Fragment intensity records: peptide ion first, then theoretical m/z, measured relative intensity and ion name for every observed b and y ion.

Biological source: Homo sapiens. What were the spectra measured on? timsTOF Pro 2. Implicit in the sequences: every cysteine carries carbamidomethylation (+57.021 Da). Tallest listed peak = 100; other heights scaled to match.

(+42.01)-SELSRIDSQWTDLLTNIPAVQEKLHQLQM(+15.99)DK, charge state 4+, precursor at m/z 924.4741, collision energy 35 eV
615.3097 = 39 <b5>
673.3228 = 100 <b11++>
787.3783 = 73 <b13++>
792.4141 = 43 <y13++>
1008.0076 = 47 <b17++>
1056.5341 = 52 <b18++>
1058.5112 = 30 <b9>
1583.8210 = 37 <y13>

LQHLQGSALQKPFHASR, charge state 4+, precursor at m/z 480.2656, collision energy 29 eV
235.6271 = 100 <y4++>
262.1510 = 67 <y2>
333.1881 = 22 <y3>
357.6877 = 24 <y6++>
379.2088 = 82 <b3>
470.2470 = 64 <y4>
492.2929 = 9 <b4>
542.3065 = 52 <y9++>
617.3154 = 44 <y5>
620.3515 = 13 <b5>
621.3411 = 39 <y11++>
677.3729 = 23 <b6>
714.3682 = 48 <y6>
724.9041 = 23 <b13++>
764.4050 = 24 <b7>
835.4421 = 33 <b8>
842.4631 = 18 <y7>
1083.6058 = 17 <y9>

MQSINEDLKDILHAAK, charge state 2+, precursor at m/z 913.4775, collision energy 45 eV
260.1064 = 35 <b2>
289.1870 = 80 <y3>
347.1384 = 76 <b3>
426.2459 = 57 <y4>
460.2224 = 32 <b4>
539.3300 = 60 <y5>
574.2654 = 26 <b5>
652.4141 = 45 <y6>
703.3079 = 40 <b6>
767.4410 = 100 <y7>
818.3349 = 56 <b7>
895.5359 = 83 <y8>
1008.6201 = 49 <y9>
1123.6470 = 40 <y10>
1174.5409 = 33 <b10>
1252.6896 = 61 <y11>
1366.7325 = 12 <y12>
1400.7090 = 12 <b12>
1479.8165 = 26 <y13>
1537.7679 = 26 <b13>
1566.8486 = 56 <y14>
1608.8051 = 48 <b14>

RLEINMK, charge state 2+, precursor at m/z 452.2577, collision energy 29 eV
278.1533 = 19 <y2>
392.1962 = 14 <y3>
399.2350 = 79 <b3>
505.2803 = 34 <y4>
512.3191 = 55 <b4>
626.3621 = 100 <b5>
757.4025 = 13 <b6>

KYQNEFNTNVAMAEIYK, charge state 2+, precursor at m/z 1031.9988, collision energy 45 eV
310.1761 = 94 <y2>
420.2242 = 36 <b3>
423.2602 = 34 <y3>
534.2671 = 100 <b4>
552.3028 = 73 <y4>
623.3399 = 16 <y5>
663.3097 = 42 <b5>
754.3804 = 38 <y6>
825.4175 = 20 <y7>
924.4210 = 16 <b7>
924.4859 = 33 <y8>
1038.5288 = 62 <y9>
1139.5765 = 86 <y10>
1238.5801 = 19 <b10>
1253.6195 = 17 <y11>
1309.6172 = 34 <b11>
1400.6879 = 17 <y12>
1440.6576 = 16 <b12>

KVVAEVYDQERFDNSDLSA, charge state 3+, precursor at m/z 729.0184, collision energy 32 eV
327.2391 = 28 <b3>
395.2289 = 32 <b7++>
452.7424 = 27 <b8++>
527.3188 = 12 <b5>
626.3872 = 62 <b6>
789.4505 = 56 <b7>
890.9286 = 40 <b15++>
904.4775 = 46 <b8>
948.4421 = 100 <b16++>
1004.9842 = 21 <b17++>
1024.4694 = 22 <y9>
1153.5120 = 23 <y10>
1317.6797 = 39 <b11>

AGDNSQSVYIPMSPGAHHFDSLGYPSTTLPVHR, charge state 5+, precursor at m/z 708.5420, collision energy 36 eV
412.2429 = 100 <y7++>
504.2853 = 64 <y9++>
508.2990 = 55 <y4>
573.2263 = 28 <b6>
621.3831 = 40 <y5>
823.4785 = 88 <y7>
910.5105 = 48 <y8>
1007.5632 = 36 <y9>
1095.0480 = 17 <y20++>
1266.5660 = 50 <b24++>

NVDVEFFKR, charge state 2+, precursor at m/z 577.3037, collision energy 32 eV
303.2139 = 43 <y2>
329.1456 = 12 <b3>
428.2140 = 19 <b4>
450.2823 = 21 <y3>
597.3508 = 29 <y4>
704.3250 = 10 <b6>
726.3933 = 24 <y5>
825.4617 = 48 <y6>
940.4887 = 100 <y7>
1039.5571 = 11 <y8>

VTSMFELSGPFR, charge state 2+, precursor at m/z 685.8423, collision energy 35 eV
419.2401 = 23 <y3>
476.2616 = 25 <y4>
563.2936 = 100 <y5>
566.2643 = 18 <b5>
676.3777 = 61 <y6>
695.3069 = 33 <b6>
805.4203 = 54 <y7>
952.4887 = 21 <y8>
1083.5292 = 15 <y9>
1170.5612 = 26 <y10>
1271.6089 = 29 <y11>

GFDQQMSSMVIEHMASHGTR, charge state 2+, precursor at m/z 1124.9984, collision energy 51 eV
333.1881 = 19 <y3>
576.2413 = 51 <b5>
628.3162 = 47 <y6>
759.3566 = 21 <y7>
896.4155 = 47 <y8>
1012.3863 = 100 <b9>
1025.4581 = 45 <y9>
1138.5422 = 47 <y10>
1224.5388 = 94 <b11>
1368.6511 = 49 <y12>